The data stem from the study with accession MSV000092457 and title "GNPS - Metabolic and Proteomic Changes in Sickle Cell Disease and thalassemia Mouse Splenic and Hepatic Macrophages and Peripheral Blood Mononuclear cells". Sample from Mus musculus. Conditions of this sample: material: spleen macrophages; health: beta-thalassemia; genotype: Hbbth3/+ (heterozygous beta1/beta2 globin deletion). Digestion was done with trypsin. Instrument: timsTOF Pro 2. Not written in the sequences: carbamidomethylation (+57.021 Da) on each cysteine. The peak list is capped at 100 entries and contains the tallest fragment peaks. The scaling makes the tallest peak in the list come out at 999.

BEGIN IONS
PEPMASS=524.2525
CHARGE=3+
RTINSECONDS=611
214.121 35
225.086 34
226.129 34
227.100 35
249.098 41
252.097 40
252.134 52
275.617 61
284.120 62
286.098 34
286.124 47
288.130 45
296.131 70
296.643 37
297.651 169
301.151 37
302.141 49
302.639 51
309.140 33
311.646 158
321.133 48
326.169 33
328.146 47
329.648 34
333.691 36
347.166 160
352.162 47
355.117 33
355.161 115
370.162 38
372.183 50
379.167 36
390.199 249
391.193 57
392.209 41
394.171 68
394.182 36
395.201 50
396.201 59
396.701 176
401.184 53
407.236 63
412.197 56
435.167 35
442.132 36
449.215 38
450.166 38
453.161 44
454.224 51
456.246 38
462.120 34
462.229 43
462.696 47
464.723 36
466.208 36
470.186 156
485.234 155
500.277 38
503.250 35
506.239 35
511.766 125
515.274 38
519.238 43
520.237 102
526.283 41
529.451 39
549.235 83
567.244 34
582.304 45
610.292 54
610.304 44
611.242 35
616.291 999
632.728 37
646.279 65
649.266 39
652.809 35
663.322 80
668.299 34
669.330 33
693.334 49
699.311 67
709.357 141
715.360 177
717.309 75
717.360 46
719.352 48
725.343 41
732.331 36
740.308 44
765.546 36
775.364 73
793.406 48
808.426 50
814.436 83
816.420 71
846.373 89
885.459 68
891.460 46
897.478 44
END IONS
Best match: M(ox)VSQSHAVVPEGADK
Conf.: 99%
Mods: oxidation on M1 | Formula: C65H107N19O24S | Bonds covered: 7 of 14 | Source protein: Macrophage mannose receptor 1 (Mrc1, Q61830) | Neutral mass: 1569.736 Da | Residues whose order the peaks leave open: M1-S5, G12-K15
Peak annotations: 326.169 = VPE internal, 355.161 = PEGA internal, 370.162 = b7-H2O++, 372.183 = y4-H2O, 379.167 = b7++, 390.199 = y4, 395.201 = SHAV internal, 407.236 = HAVV internal, 470.186 = PEGAD internal, 485.234 = b5-CH4SO, 503.250 = y10-NH3++, 511.766 = y10++, 519.238 = y5, 549.235 = b5, 610.304 = y12-H2O++, 616.291 = y6, 693.334 = b7-CH4SO, 715.360 = y7, 740.308 = b7-NH3, 814.436 = y8, 885.459 = y9, 891.460 = b9-CH4SO